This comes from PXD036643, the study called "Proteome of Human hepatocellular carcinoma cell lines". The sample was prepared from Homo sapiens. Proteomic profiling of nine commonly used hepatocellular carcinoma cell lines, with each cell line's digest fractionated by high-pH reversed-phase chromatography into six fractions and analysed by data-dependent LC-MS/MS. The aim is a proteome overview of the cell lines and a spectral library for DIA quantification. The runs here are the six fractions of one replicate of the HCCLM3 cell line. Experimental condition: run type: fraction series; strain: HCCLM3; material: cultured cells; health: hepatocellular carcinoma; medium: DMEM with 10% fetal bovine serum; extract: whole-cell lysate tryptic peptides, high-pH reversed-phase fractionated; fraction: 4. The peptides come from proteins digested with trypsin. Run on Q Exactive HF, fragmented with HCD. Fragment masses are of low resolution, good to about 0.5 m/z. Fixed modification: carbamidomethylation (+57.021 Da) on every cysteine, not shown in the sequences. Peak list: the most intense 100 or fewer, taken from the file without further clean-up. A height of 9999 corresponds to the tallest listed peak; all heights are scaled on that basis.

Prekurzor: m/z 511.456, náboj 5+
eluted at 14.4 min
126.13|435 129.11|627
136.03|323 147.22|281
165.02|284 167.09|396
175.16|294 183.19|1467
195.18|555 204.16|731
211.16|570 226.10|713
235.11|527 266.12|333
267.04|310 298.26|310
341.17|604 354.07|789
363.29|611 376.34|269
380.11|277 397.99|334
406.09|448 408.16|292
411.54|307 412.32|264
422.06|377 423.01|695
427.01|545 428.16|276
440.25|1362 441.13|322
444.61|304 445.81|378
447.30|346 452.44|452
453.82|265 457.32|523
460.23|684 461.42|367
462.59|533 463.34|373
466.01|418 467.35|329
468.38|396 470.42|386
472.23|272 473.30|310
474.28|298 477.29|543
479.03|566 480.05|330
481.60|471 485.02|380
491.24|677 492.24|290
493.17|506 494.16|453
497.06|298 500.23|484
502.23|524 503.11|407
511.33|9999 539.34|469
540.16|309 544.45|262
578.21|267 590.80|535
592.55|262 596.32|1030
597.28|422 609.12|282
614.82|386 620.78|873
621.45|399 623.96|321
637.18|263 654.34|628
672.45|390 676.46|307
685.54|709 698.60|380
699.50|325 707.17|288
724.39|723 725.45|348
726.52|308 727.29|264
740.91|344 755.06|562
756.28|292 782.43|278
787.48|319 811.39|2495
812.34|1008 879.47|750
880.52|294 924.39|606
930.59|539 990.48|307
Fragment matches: y1 +K 147.22; y2 +G 204.16; y3 +H 341.17; y6 +NQA 654.34; y7 +Q 782.43; y8 +P 879.47; y8^2+ 440.25; y12^2+ 685.54; y16^2+ 930.59; y16^3+ 620.78; b5 460.23; y1-H2O 129.11; b6-H2O 539.34; a2 167.09; y8 M+1 880.52
Candidate: PPPPAPHPQQHPQQHPQNQAHGK, 0.99
Explained intensity: 16% | Backbone bonds with an ion: 9 of 22 | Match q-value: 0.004 | From protein: Cytoskeleton-associated protein 4 (CKAP4, Q07065) | Residues whose order the peaks leave open: P1-A5, P6-H7, P8-H11, P12-H15, N18-A20